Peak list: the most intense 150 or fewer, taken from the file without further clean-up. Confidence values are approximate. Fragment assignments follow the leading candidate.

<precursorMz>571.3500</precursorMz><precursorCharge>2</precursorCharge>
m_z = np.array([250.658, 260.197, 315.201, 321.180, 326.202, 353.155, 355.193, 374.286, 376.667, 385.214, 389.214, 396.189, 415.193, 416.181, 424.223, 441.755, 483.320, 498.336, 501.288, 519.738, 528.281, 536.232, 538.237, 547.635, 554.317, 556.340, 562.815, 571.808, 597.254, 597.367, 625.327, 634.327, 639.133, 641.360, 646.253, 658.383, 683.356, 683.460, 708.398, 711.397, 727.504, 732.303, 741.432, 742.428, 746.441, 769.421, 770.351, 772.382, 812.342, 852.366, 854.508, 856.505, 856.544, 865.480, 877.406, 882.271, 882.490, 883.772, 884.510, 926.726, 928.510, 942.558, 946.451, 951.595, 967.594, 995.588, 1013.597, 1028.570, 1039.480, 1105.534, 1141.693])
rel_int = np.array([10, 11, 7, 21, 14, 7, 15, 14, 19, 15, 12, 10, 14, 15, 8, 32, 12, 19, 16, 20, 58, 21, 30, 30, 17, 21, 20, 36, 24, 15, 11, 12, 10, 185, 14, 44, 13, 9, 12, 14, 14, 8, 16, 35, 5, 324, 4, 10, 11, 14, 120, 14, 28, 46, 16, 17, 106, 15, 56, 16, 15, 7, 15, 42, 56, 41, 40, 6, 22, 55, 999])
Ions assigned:
| m/z | ion |
|---|---|
| 1141.693 | precursor |
| 769.421 | b6 |
| 641.360 | b5 |
| 528.281 | b4 |
| 967.594 | y8-H2O |
| 865.480 | b7-NH3 |
| 995.588 | b8 |
| 441.755 | b7++ |
| 856.544 | y7 |
| 321.180 | b5++ |
| 385.214 | b6++ |
| 727.504 | y6 |
| 415.193 | b3 |
| 260.197 | y2 |
Likeliest peptide: REEILQILK
Certainty: 0.99
Next best: nothing close
Modified residues: none | Chemical formula: C51H92N14O15 | Precursor mass error: -1.1 ppm | Share of listed intensity explained: 60% | Bonds covered: 7 of 8 | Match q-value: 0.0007 | Organism: Mus musculus | Precursor neutral mass: 1140.685 Da | Order taken from the database: R1-E2

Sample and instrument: The sample originates from Mus musculus. Recorded for this sample: material: sperm from caudal epididymis; time: 8 weeks old; multiplexed genotypes: Tmem232 knockout and wild type. The proteins had been digested by trypsin. Spectra from timsTOF Pro. Note that fragments of known charge are reported as if singly charged.